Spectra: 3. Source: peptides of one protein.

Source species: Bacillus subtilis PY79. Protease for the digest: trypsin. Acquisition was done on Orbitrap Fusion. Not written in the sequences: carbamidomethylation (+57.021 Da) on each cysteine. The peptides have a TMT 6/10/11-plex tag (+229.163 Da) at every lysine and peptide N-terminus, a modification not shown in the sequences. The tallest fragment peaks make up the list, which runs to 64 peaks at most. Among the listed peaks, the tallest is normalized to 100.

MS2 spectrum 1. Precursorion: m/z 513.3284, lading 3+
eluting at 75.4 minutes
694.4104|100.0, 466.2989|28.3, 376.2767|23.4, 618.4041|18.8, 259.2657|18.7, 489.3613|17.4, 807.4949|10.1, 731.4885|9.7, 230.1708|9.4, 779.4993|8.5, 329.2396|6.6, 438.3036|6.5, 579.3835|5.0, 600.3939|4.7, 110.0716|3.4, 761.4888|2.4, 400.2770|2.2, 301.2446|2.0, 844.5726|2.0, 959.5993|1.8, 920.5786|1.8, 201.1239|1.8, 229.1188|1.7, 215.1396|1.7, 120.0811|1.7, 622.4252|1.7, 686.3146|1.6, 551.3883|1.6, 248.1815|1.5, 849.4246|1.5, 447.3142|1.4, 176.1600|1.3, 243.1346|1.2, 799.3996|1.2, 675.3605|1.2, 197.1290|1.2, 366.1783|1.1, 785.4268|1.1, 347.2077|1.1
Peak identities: 376.28 (y1 +K), 489.36 (y2 +I), 618.40 (y3 +E), 731.49 (y4 +L), 844.57 (y5 +I), 959.60 (y6 +N(deam)), 329.24 (b1 +V), 466.30 (b2 +H), 579.38 (b3 +I), 694.41 (b4 +N(deam)), 807.49 (b5 +I), 920.58 (b6 +L), 600.39 (y3-18), 301.24 (a1), 438.30 (a2), 551.39 (a3), 779.50 (a5), 201.12 (int IN(deam)-28), 215.14 (int LE-28), 229.12 (int IN(deam)), 243.13 (int LE), 366.18 (int HIN(deam)), 110.07 (immonium H), 230.17 (whole tag)
Plausible peptides:
1. VHIN(deam)ILEIK, probability 0.99

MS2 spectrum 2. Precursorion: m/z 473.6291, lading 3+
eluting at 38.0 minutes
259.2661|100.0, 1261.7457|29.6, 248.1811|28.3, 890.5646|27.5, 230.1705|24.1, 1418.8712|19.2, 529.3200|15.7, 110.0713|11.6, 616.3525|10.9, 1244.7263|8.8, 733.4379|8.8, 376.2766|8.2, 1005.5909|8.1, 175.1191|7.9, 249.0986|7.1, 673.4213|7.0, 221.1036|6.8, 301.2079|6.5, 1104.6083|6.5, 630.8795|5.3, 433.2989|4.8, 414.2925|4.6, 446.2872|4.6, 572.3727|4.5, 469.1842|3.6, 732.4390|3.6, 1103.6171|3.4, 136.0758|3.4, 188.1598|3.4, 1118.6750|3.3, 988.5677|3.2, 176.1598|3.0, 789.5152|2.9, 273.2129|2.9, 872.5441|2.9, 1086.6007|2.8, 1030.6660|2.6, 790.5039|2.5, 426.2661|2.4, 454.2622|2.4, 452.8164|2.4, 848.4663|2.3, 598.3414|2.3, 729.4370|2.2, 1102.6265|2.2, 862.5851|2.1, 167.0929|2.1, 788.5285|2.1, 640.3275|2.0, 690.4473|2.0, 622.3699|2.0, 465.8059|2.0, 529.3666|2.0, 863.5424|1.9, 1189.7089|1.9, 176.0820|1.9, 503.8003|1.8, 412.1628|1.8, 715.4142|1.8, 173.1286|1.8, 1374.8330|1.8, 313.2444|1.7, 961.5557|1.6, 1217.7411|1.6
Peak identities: 175.12 (y1 +R), 690.45 (y4 +TGK), 890.56 (y6 +SL), 1005.59 (y7 +N(deam)), 1118.68 (y8 +L), 301.21 (b1 +A), 414.29 (b2 +L), 529.32 (b3 +N(deam)), 616.35 (b4 +S), 729.44 (b5 +L), 572.37 (y3-17), 673.42 (y4-17), 988.57 (y7-17), 598.34 (b4-18), 273.21 (a1), 1418.87 (prec), 230.17 (whole tag)
Plausible peptides:
1. ALN(deam)SLTGKR, probability 0.99

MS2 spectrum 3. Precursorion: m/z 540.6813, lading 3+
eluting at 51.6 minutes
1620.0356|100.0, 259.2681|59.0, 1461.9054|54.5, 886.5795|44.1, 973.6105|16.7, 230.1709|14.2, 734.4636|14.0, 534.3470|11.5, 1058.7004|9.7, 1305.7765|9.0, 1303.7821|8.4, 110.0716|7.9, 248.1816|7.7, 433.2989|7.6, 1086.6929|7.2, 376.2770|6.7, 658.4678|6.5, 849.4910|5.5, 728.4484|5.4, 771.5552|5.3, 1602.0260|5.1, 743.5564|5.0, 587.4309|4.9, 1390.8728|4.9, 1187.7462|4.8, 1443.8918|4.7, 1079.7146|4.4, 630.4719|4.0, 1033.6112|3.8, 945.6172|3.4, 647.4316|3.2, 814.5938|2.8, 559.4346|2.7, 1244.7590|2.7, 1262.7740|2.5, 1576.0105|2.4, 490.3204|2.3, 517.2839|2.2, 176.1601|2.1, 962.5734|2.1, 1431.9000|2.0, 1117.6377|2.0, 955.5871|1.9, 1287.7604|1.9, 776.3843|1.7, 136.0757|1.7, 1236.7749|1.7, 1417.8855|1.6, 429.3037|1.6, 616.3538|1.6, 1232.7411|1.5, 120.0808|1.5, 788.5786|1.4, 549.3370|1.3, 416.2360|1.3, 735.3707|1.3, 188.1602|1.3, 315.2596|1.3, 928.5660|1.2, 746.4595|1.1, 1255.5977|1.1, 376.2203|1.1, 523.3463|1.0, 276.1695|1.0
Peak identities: 376.28 (y1 +K), 433.30 (y2 +G), 534.35 (y3 +T), 647.43 (y4 +L), 734.46 (y5 +S), 849.49 (y6 +N(deam)), 962.57 (y7 +L), 1033.61 (y8 +A), 587.43 (b1 +K), 658.47 (b2 +A), 771.56 (b3 +L), 886.58 (b4 +N(deam)), 973.61 (b5 +S), 1086.69 (b6 +L), 1187.75 (b7 +T), 1244.76 (b8 +G), 559.43 (a1), 630.47 (a2), 743.56 (a3), 945.62 (a5), 1058.70 (a6), 1620.04 (prec), 230.17 (whole tag)
Plausible peptides:
1. KALN(deam)SLTGK, probability 0.99

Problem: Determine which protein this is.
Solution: Small ribosomal subunit protein uS3 (rpsC, P21465).

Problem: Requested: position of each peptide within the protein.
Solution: KALNSLTGK (88-96), ALNSLTGKR (89-97), VHINILEIK (98-106).

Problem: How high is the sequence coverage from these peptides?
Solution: They cover 9% of the protein, 19 of its 218 residues.